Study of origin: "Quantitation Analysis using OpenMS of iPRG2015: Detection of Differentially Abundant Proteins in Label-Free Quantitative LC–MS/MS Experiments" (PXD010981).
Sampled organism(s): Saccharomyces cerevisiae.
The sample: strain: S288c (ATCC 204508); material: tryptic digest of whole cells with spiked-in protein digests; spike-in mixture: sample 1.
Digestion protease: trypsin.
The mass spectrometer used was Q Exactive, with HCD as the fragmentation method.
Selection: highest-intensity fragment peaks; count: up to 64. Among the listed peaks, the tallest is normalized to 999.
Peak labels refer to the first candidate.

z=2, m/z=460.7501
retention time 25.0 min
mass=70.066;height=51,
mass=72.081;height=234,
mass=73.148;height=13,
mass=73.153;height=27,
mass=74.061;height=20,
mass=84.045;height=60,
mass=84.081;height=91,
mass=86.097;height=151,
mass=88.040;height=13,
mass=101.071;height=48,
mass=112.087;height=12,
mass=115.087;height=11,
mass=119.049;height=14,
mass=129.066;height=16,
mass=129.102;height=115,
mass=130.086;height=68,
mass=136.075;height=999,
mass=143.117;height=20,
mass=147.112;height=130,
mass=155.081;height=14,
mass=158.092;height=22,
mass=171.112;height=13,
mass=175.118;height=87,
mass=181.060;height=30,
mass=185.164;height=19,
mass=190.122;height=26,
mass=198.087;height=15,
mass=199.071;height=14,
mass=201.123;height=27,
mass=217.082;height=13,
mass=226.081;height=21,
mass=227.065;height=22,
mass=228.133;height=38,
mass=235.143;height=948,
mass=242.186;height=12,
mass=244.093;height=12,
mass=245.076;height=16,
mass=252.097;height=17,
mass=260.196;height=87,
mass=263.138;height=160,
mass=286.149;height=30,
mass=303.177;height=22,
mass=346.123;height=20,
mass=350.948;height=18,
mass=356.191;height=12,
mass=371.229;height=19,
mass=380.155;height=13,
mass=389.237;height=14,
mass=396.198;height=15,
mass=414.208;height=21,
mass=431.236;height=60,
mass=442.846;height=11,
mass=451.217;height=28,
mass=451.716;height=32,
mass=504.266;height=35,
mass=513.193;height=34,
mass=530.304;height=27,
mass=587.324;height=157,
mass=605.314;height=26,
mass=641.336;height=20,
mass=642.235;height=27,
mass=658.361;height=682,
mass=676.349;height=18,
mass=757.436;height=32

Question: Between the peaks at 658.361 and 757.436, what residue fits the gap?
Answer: Observed 99.075, residue mass 99.068, matched to valine (V).

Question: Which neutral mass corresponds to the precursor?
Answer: Applying (m/z − 1.00728) × 2 yields 919.486 Da.

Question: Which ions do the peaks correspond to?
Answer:
136.075  imm. Y
235.143  a(2)
658.361  y(6)
72.081  imm. V
263.138  b(2)
587.324  y(5)
175.118  y(1)
431.236  y(3)
84.045  imm. Q-NH3
101.071  imm. Q
228.133  int. VQ
757.436  y(7)
286.149  y(2)-NH3
530.304  y(4)
158.092  y(1)-NH3
303.177  y(2)
414.208  y(3)-NH3
641.336  y(6)-NH3
143.117  int. VA-CO
129.066  int. AG
171.112  int. VA
356.191  int. VQQ
112.087  imm. R-NH3

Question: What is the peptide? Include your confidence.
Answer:
  YVAGVQQR | secure, 99%

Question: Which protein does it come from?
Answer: Proteasome subunit alpha type-4 (PRE6, P40303), residues 112 to 119.